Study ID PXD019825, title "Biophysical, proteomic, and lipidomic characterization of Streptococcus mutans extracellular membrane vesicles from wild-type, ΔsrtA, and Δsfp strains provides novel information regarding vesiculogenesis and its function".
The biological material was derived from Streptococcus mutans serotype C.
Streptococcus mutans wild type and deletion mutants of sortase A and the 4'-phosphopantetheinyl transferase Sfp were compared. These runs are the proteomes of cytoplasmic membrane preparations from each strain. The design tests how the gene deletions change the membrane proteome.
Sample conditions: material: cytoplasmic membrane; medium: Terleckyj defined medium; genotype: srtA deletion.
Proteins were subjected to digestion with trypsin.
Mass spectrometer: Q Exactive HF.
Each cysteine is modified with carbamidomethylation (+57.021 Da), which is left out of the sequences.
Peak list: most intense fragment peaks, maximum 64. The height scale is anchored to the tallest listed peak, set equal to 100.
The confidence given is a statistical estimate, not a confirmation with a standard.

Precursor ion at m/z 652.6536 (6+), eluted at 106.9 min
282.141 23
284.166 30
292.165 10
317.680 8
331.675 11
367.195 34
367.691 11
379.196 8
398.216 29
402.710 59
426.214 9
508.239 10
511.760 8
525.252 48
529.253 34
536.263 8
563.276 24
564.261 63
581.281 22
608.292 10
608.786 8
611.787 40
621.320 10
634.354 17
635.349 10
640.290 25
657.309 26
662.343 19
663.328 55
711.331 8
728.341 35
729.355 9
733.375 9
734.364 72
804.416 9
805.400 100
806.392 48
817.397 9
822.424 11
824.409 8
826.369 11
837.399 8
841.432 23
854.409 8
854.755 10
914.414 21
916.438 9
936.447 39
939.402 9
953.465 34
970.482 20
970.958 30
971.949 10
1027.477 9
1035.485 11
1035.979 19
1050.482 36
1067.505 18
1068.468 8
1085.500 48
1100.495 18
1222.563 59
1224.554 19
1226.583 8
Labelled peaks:
m/z 398.216: y3 +NHK
m/z 529.253: y4 +M
m/z 657.309: y5 +Q
m/z 728.341: y6 +A
m/z 841.432: y7 +L
m/z 970.482: y8 +E
m/z 1085.500: y9 +D
m/z 1222.563: y10 +H
m/z 611.787: y10^2
m/z 806.392: y13^2 +EFI
m/z 914.414: y15^2 +SE
m/z 970.958: y16^2 +L
m/z 1035.485: y17^2 +E
m/z 854.409: y21^3
m/z 916.438: y23^3 +SV
m/z 581.281: b5
m/z 822.424: b8 +VAA
m/z 953.465: b9 +M
m/z 1067.505: b10 +N
m/z 640.290: y5-17
m/z 711.331: y6-17
m/z 824.409: y7-17
m/z 1068.468: y9-17
m/z 426.214: b4-18
m/z 563.276: b5-18
m/z 564.261: b5-17
m/z 282.141: b5-18^2
m/z 662.343: b6-18
m/z 663.328: b6-17
m/z 331.675: b6-18^2
m/z 733.375: b7-18
m/z 734.364: b7-17
m/z 367.195: b7-18^2
m/z 367.691: b7-17^2
m/z 804.416: b8-18
m/z 805.400: b8-17
m/z 402.710: b8-18^2
m/z 936.447: b9-17
m/z 1050.482: b10-17
m/z 525.252: b10-18^2
m/z 292.165: internal YK
m/z 379.196: internal SYK
m/z 508.239: internal SYKE
m/z 1035.979: y17^2 13C
Sequences that fit:
* QLAMHVAAMNPSVLSYKELSEEFIHDELAQMNHK [0.99]
Formula: C171H268N46O53S3 | Bonds covered: 18 of 33 | Protein: Elongation factor Ts (tsf, Q8DS12) | Position in protein: 181-214 | Measured neutral mass: 3909.878 Da